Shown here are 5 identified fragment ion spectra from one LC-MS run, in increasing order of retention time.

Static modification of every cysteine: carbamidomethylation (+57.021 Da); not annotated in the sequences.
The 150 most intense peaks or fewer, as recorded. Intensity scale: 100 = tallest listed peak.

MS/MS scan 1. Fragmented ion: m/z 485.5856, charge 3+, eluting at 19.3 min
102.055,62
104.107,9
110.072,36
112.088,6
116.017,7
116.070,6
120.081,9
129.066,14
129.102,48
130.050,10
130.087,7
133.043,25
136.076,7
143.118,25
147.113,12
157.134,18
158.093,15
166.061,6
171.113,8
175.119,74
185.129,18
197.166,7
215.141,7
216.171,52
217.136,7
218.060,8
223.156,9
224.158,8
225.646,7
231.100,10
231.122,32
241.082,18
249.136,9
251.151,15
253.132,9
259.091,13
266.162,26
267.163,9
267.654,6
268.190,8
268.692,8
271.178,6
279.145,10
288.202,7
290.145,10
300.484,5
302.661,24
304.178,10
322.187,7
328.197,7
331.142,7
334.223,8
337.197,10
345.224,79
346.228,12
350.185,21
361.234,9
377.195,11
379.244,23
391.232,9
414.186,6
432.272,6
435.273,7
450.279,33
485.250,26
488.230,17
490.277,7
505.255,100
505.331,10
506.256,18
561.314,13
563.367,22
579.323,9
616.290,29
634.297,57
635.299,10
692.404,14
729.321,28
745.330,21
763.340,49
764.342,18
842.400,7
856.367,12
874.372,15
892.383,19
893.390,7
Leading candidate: KHLALEEECGIR
Estimated probability: 0.99
Annotated peaks:
mz,ion
505.255,y(4)
345.224,y(3)
175.119,y(1)
102.055,E immonium
634.297,y(5)
763.340,y(6)
110.072,H immonium
450.279,b(4)
616.290,y(5)-H2O
266.162,b(2)
143.118,internal GI-CO
133.043,C(cam) immonium
379.244,b(3)
563.367,b(5)
745.330,y(6)-H2O
892.383,y(7)
185.129,internal LA
506.256,y(4) 13C
157.134,internal LA-CO
764.342,y(6) 13C
241.082,internal EE-H2O
488.230,y(4)-NH3
874.372,y(7)-H2O
251.151,internal HL
158.093,y(1)-NH3
692.404,b(6)
259.091,internal EE
346.228,y(3) 13C
635.299,y(5) 13C
267.163,b(2) 13C
361.234,b(3)-H2O
253.132,y(4)++
223.156,internal HL-CO
249.136,b(2)-NH3
171.113,internal GI
218.060,internal CG
322.187,internal HLA
331.142,internal CGI
328.197,y(3)-NH3
288.202,y(2)
225.646,b(4)++
893.390,y(7) 13C
435.273,internal HLAL
432.272,b(4)-H2O
271.178,y(2)-NH3
112.088,R-NH3 immonium

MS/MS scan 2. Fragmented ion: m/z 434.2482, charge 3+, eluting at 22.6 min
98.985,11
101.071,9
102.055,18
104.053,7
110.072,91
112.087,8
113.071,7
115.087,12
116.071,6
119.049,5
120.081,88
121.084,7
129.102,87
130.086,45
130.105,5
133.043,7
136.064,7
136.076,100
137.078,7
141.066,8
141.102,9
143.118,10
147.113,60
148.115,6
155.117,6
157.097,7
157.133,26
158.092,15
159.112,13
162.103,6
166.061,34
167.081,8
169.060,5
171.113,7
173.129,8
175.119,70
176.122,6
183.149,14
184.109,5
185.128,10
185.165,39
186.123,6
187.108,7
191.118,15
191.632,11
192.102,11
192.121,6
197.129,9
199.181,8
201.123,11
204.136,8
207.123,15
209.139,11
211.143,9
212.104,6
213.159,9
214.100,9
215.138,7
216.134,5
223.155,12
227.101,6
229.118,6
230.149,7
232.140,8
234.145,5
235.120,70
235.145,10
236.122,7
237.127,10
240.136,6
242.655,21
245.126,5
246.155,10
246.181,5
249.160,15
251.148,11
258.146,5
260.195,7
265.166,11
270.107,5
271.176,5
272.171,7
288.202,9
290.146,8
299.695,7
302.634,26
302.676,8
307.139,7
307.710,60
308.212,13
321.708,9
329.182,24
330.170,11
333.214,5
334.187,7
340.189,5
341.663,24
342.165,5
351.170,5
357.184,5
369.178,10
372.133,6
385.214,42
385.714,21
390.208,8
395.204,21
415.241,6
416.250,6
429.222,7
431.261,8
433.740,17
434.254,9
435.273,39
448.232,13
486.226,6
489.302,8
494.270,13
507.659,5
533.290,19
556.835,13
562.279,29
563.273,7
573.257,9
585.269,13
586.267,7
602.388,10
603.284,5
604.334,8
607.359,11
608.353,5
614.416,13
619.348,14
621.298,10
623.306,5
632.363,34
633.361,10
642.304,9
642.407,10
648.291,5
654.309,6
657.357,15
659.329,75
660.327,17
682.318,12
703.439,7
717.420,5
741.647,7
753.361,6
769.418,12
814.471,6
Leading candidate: KRFPLPNCIR
Estimated probability: 0.99
Annotated peaks:
mz,ion
120.081,F immonium
659.329,y(5)
175.119,y(1)
562.279,y(4)
660.327,y(5) 13C
158.092,y(1)-NH3
614.416,a(5)
448.232,y(3)
265.166,b(4)++
330.170,y(5)++
642.407,b(5)
321.708,b(5)++
642.304,y(5)-NH3
288.202,y(2)
112.087,R-NH3 immonium
133.043,C(cam) immonium
121.084,F immonium 13C
415.241,b(3)-NH3
176.122,y(1) 13C
271.176,y(2)-NH3

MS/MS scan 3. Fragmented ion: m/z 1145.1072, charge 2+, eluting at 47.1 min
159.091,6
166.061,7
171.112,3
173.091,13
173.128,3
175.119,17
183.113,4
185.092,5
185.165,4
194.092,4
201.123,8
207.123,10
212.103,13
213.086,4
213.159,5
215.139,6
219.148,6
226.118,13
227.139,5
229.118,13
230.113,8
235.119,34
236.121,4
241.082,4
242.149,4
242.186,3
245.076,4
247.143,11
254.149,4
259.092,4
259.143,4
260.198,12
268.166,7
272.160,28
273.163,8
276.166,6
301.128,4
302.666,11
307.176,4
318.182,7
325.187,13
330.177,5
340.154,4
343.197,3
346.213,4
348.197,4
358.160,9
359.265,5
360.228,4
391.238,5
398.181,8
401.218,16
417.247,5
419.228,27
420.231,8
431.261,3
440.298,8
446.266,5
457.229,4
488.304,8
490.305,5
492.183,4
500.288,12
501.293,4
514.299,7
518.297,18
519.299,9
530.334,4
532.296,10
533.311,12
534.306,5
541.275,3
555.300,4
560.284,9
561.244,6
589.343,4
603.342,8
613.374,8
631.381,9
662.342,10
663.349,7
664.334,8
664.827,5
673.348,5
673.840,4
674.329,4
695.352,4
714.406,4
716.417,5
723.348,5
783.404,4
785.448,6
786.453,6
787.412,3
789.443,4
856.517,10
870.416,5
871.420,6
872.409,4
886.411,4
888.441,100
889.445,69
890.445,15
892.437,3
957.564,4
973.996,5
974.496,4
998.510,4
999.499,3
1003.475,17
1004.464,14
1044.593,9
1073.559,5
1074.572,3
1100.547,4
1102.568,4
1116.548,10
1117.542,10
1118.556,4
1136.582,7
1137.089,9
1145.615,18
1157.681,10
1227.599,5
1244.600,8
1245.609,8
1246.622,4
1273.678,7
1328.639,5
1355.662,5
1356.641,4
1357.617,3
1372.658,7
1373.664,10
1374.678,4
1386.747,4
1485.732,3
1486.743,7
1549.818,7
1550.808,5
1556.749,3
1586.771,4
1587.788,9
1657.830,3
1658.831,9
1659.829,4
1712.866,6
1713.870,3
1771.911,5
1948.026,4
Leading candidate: QTIPHYYLTVEVELDEVLK
Estimated probability: 0.99
Annotated peaks:
mz,ion
212.103,b(2)-H2O
325.187,b(3)-H2O
260.198,y(2)
560.284,b(5)-NH3
1137.089,p-NH3++ 13C
230.113,b(2)
664.334,b(11)-H2O++
488.304,y(4)
603.342,y(5)
1549.818,y(13)
1273.678,y(11)
1136.582,p-NH3++
1712.866,y(14)
359.265,y(3)
973.996,y(16)++
1550.808,y(13) 13C
1073.559,y(9)
673.348,b(11)++
1328.639,b(11)-NH3
664.827,b(11)-NH3++
723.348,b(6)-NH3
716.417,y(6)
886.411,b(7)-NH3
213.086,b(2)-NH3
1386.747,y(12)
974.496,y(16)++ 13C
1100.547,b(9)-NH3
998.510,b(8)-H2O
892.437,b(15)-H2O++
242.186,y(2)-H2O
1713.870,y(14) 13C
343.197,b(3)
1074.572,y(9) 13C
999.499,b(8)-NH3
1556.749,b(13)-NH3

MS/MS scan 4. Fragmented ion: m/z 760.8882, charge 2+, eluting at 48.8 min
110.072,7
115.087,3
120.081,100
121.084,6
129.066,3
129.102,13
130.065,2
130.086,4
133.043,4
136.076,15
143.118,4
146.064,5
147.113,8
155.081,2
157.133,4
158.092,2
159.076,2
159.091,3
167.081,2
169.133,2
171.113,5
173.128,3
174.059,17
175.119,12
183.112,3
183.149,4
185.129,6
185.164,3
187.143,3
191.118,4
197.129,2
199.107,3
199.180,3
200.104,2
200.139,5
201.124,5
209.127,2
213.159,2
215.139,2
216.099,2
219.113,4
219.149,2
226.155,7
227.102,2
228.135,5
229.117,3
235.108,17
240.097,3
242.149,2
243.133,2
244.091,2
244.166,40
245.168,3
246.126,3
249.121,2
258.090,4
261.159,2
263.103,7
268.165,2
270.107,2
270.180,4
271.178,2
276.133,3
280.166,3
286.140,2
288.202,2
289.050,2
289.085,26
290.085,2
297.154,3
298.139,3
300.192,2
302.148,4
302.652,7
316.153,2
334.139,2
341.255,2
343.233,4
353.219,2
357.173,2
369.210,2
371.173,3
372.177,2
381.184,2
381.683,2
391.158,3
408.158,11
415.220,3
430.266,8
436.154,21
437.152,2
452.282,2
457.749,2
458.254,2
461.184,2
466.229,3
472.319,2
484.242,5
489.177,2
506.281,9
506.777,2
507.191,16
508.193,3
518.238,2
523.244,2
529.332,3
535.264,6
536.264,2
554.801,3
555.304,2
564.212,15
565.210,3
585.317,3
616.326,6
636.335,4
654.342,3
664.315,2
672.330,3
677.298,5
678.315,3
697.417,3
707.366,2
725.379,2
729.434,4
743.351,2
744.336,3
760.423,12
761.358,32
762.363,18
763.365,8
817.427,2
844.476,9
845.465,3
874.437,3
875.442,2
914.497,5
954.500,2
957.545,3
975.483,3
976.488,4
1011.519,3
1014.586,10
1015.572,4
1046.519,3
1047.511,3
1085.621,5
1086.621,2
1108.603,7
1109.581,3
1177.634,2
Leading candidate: (ac)-MDFAGIDSLVSVPK
Estimated probability: 0.99
Annotated peaks:
mz,ion
120.081,F immonium
244.166,y(2)
289.085,b(2)
436.154,b(3)
235.108,internal DF-CO
174.059,b(1)
507.191,b(4)
564.212,b(5)
129.102,y(1)-H2O
408.158,a(3)
1014.586,y(10)
844.476,y(8)
147.113,y(1)
430.266,y(4)
263.103,internal DF
226.155,y(2)-H2O
121.084,F immonium 13C
201.124,internal SL
677.298,b(6)
171.113,internal GI
1085.621,y(11)
146.064,a(1)
219.113,internal FA
343.233,y(3)
143.118,internal GI-CO
130.086,y(1)-NH3
191.118,internal FA-CO
173.128,internal SL-CO
276.133,internal FAG
415.220,internal DSLV
183.112,internal SL-H2O
245.168,y(2) 13C
529.332,y(5)
298.139,internal IDS-H2O
185.164,internal LV-CO
229.117,internal ID
129.066,internal AG
508.193,b(4) 13C
1086.621,y(11) 13C
213.159,internal LV
169.133,internal VP-CO
316.153,internal IDS
286.140,internal GID
242.149,internal AGI
489.177,b(4)-H2O
300.192,internal SLV
334.139,internal DFA
197.129,internal VP

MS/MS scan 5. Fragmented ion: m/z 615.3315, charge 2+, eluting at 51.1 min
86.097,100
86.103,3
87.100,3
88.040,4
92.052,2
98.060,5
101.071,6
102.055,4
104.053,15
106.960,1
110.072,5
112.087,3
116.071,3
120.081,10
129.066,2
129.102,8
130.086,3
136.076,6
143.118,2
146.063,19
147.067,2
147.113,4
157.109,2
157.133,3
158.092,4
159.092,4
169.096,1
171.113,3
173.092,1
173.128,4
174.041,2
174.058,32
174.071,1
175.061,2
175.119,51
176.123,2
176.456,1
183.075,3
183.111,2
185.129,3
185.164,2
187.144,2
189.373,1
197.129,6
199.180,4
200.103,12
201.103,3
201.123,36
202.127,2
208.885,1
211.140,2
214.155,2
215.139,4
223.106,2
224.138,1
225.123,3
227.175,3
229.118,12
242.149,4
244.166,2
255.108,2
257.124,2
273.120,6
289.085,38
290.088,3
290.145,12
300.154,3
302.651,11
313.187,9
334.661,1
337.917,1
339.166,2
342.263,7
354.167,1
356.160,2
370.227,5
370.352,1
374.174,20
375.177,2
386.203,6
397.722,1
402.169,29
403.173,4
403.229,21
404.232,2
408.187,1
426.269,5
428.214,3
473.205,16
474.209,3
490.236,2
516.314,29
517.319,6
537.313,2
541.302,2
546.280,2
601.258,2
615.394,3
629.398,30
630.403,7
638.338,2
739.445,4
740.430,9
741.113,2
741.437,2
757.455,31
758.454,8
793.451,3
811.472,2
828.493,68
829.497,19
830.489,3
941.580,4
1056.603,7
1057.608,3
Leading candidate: (ac)-MDIAQIILDR
Estimated probability: 0.99
Annotated peaks:
mz,ion
86.097,L/I immonium
828.493,y(7)
175.119,y(1)
289.085,b(2)
201.123,internal DI-CO
174.058,b(1)
757.455,y(6)
629.398,y(5)
516.314,y(4)
402.169,b(3)
403.229,y(3)
374.174,a(3)
146.063,a(1)
829.497,y(7) 13C
473.205,b(4)
104.053,M immonium
290.145,y(2)
229.118,internal DI
200.103,internal AQ
740.430,y(6)-NH3
313.187,internal IAQ
758.454,y(6) 13C
1056.603,y(9)
630.403,y(5) 13C
273.120,y(2)-NH3
517.319,y(4) 13C
386.203,y(3)-NH3
101.071,Q immonium
426.269,internal IAQI
370.227,y(6)-H2O++
88.040,D immonium
158.092,y(1)-NH3
199.180,internal II-CO
739.445,y(6)-H2O
941.580,y(8)
242.149,internal QI
403.173,b(3) 13C
87.100,L/I immonium 13C
112.087,R-NH3 immonium
185.129,internal IA
290.088,b(2) 13C
1057.608,y(9) 13C
474.209,b(4) 13C
428.214,internal DIAQ
300.154,internal DIA
227.175,internal II
157.133,internal IA-CO
601.258,b(5)
404.232,y(3) 13C
375.177,a(3) 13C
202.127,internal DI-CO 13C
157.109,y(1)-H2O
214.155,internal QI-CO
175.061,b(1) 13C
811.472,y(7)-NH3
176.123,y(1) 13C
741.437,y(6)-NH3 13C
147.067,a(1) 13C

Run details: Source organism: Echinococcus multilocularis. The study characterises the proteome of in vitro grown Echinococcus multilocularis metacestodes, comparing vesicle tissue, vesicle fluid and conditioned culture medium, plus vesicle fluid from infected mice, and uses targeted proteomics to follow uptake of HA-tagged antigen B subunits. The sample: material: metacestode vesicle tissue; method: nanoLC C18, Q Exactive, data-dependent label-free. The enzyme used for digestion was trypsin. Fragmentation method: HCD.